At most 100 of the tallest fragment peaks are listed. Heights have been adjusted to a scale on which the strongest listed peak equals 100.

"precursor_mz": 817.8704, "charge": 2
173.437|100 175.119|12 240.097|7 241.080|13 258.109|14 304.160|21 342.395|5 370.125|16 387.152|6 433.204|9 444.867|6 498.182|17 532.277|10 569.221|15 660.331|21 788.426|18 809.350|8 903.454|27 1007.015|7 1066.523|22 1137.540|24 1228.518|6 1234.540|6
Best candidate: (pyro)-QEEQAYDKQVEER (prob. 99%)
Modified residues: cyclisation to pyroglutamate on the N-terminus | Calculated monoisotopic mass: 1633.7220 Da | Mass error: +2.6 ppm | Bonds covered: 11 of 12 | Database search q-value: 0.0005 | From protein: ABC-type transport system, ATP-binding protein (CD630_07850, Q189Y0) | Observed mass: 1633.726 Da | Order not shown by the fragments: Q1-E2
Fragment ions:
* 175.119 = y1
* 240.097 = EQ-H2O internal
* 241.080 = b2
* 258.109 = EQ internal
* 304.160 = y2
* 370.125 = b3
* 387.152 = EEQ internal
* 433.204 = y3
* 498.182 = b4
* 532.277 = y4
* 569.221 = b5
* 660.331 = y5
* 788.426 = y6
* 809.350 = precursor-NH3++
* 903.454 = y7
* 1066.523 = y8

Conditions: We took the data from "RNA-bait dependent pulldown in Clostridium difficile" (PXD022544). The sample material stems from Clostridioides difficile 630. The sample: strain: 630; material: cell lysate; extract: RNA-bait pull-down eluate (streptavidin beads). Proteins were digested with trypsin. Data were collected with HCD fragmentation on Orbitrap Fusion.